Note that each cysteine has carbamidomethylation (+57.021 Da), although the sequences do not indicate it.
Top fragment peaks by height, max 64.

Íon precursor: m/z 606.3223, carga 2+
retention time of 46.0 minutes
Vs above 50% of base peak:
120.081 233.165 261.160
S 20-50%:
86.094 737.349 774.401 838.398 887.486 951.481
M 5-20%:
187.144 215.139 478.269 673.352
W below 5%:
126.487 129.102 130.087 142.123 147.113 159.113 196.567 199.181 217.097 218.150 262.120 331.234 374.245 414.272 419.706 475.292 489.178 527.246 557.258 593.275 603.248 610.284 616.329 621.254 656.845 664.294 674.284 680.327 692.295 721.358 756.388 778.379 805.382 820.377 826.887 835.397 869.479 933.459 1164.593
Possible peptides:
1. FIITGSDM(+15.99)LAK	0.99
Molecular formula: C54H90N12O17S
Mass error: +2.7 ppm
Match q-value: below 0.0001
Observed mass: 1210.630 Da
Residues whose order the peaks leave open: F1-I2, S6-D7
Fragment annotation:
y1 147.113
y2 218.150
y3 331.234
y4 478.269
y6 680.327
y7 737.349
y8 838.398
y8++ 419.706
y9 951.481
b2 261.160
b3 374.245
b4 475.292
y1-H2O 129.102
y1-NH3 130.087
y4-CH4SO 414.272
y6-CH4SO 616.329
y7-CH4SO 673.352
y8-CH4SO 774.401
y9-CH4SO 887.486
a2 233.165
IT-CO internal 187.144
IT internal 215.139
F immonium 120.081

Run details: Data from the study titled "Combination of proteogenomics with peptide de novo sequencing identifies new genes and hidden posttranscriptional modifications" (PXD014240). Sample from Sordaria macrospora. Sample details: strain: R19027 (wild type); genotype: wild type; genome: PRJNA391581; material: mycelium; time: 7 days; medium: BMM liquid medium; method: trypsin digestion, pH 8. Digestion protease: trypsin.